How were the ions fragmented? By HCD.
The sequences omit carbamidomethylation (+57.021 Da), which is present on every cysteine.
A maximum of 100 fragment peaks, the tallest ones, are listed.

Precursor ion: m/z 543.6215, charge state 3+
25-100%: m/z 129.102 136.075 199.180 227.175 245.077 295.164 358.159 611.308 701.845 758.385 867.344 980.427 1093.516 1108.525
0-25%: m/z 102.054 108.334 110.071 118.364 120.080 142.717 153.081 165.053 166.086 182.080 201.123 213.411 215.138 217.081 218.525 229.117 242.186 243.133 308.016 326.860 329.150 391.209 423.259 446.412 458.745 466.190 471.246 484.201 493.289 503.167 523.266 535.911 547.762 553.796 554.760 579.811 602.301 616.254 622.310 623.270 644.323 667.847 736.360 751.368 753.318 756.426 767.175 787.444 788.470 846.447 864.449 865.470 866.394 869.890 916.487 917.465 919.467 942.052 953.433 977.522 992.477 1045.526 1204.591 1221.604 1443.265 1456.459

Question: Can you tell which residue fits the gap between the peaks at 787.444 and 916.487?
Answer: Gap: 129.043 | Match: glutamate (E) | Residue mass: 129.043

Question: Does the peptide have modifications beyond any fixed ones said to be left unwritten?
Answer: No, there is none to report.

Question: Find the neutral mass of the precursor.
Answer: M = (m/z − 1.00728) × 3 = 1627.843 Da.

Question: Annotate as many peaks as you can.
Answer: 182.080: y1, 295.164: y2, 423.259: y3, 787.444: y6, 916.487: y7, 458.745: y7++, 1045.526: y8, 523.266: y8++, 579.811: y9++, 644.323: y10++, 701.845: y11++, 758.385: y12++, 227.175: b2, 471.246: b4, 1093.516: b9, 667.847: b11++, 199.180: a2, 358.159: int(LDE), 493.289: int(HNIK), 102.054: Imm-E, 110.071: Imm-H, 136.075: Imm-Y

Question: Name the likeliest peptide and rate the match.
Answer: ILDEIEEHNIKIY, probability 99%

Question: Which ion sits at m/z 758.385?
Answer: Identity of m/z 758.385: y12++ - the last 12 residues (LDEIEEHNIKIY), charge 2+.

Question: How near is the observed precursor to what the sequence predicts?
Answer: The calculated value is m/z 543.6225, and the resulting error is -1.9 ppm.

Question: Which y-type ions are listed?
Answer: y1, y2, y3, y6, y7, y8, y9, y10, y11 and y12.